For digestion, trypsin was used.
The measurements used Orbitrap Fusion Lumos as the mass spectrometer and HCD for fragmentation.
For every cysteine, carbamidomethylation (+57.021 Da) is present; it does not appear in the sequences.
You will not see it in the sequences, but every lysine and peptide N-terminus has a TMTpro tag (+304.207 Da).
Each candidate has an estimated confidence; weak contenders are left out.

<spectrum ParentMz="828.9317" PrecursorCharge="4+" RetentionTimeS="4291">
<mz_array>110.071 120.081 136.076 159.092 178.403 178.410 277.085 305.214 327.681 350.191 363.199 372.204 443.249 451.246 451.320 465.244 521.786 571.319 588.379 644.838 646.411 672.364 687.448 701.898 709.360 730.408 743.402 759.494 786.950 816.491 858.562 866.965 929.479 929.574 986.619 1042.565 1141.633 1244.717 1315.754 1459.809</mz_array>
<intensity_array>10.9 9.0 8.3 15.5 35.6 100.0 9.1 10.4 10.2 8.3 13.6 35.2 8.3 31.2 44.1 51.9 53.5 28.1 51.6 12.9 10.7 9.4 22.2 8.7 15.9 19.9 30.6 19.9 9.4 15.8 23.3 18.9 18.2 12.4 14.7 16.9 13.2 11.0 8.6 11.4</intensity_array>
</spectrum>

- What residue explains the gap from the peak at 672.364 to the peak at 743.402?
  The difference is 71.038, which corresponds to alanine (A), residue mass 71.037.

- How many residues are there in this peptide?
  A total of 23 residues.

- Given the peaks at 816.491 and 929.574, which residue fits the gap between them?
  gap=113.083; residue=leucine or isoleucine (L/I); residue mass=113.084

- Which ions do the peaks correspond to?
  b_6 2+	521.79
b_5 2+	465.24
y_2	588.38
y_1	451.32
b_4 2+	372.20
b_4	743.40
b_2	571.32
y_3	687.45
y_11 2+	730.41
y_13 2+	866.97
b_5	929.48
b_6	1042.57
b_9 2+	709.36
y_4	816.49
W immonium	159.09
b_4-H2O 2+	363.20
b_7	1141.63
b_8 2+	644.84
y_5	929.57
y_11	1459.81
y_8	1244.72
H immonium	110.07
whole tag	305.21
b_3-H2O 2+	327.68
b_3	672.36
y_12 2+	786.95
int. M[Oxidation]E	277.09
y_10 2+	701.90
y_9	1315.75
Y immonium	136.08

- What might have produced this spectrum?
  - EHTAWLVM[Oxidation]EYCLGSASDLLEVHK: 0.99